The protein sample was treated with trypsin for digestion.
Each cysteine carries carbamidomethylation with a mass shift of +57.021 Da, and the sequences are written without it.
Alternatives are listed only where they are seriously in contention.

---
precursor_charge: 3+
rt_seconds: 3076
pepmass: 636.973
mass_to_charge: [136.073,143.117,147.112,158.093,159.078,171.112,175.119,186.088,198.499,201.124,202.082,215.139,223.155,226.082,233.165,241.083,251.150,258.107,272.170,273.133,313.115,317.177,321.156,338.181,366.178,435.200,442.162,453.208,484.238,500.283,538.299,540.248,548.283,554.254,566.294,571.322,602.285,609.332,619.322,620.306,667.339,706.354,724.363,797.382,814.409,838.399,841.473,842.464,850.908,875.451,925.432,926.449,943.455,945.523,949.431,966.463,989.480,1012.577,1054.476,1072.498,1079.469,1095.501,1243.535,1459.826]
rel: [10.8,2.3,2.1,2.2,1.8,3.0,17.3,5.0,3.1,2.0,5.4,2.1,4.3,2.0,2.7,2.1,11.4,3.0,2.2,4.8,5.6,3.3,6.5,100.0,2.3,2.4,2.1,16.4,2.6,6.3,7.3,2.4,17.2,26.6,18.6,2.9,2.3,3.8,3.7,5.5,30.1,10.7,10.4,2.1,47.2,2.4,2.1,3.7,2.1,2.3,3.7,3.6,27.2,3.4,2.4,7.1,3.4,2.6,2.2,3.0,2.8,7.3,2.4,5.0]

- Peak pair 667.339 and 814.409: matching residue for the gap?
  Peak-to-peak difference 147.070; matches phenylalanine (F), residue mass 147.068.

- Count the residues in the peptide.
  Residues: 16.

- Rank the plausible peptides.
  1) HLDSLASNQEFLTDYR [0.99]

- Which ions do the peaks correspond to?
  338.181 y2+, 814.409 y6+, 667.339 y5+, 943.455 y7+, 554.254 y4+, 566.294 b5+, 175.119 y1+, 548.283 b5-H2O+, 453.208 b4+, 251.150 b2+, 706.354 b7-H2O+, 724.363 b7+, 538.299 a5+, 1095.501 b10+, 966.463 b9+, 321.156 y2-NH3+, 202.082 internal SN, 223.155 a2+, 619.322 b6-H2O+, 925.432 y7-H2O+, 258.107 internal QE, 435.200 b4-H2O+, 949.431 b9-NH3+, 838.399 b8+, 366.178 b3+, 158.093 y1-NH3+, 1054.476 y8-NH3+, 797.382 y6-NH3+, 215.139 internal LT, 201.124 internal SL, 159.078 internal AS

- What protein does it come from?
  Methionine aminopeptidase 2 (SMACR_05580, A0A8S8ZGL3), residues 109 to 124.

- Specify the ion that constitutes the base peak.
  Peak m/z 338.181 -> y2+: the last 2 residues (YR), charge 1+.